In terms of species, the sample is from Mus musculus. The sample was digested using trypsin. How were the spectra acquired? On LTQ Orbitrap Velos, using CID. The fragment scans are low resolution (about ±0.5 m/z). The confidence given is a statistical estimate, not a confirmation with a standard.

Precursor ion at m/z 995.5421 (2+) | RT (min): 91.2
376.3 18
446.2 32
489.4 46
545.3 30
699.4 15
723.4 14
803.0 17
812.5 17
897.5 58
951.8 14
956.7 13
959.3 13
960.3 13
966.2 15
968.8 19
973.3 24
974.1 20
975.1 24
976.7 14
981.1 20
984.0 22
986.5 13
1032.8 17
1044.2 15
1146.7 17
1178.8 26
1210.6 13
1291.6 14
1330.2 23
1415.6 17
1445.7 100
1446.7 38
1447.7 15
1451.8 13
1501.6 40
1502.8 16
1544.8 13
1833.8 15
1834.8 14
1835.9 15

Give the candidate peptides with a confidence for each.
{"(tmt)-SEVPGIFC(nem)AGADLK(tmt)": "99%"}

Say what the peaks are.
mz,ion
1445.7,y11
489.4,y2
1501.6,b12
1446.7,y11 13C
446.2,b2
545.3,b3
1178.8,y8
376.3,y1
812.5,b6
1502.8,b12 13C
699.4,b5
1291.6,y9
723.4,y11^2
986.5,parent-H2O^2
1544.8,y12

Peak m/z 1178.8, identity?
That's y8 at m/z 1178.8, in other words the last 8 residues (FCAGADLK), charge 1+.

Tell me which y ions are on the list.
y1, y2, y8, y9, y11 and y12.

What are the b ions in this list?
b2, b3, b5, b6 and b12.

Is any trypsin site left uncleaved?
None.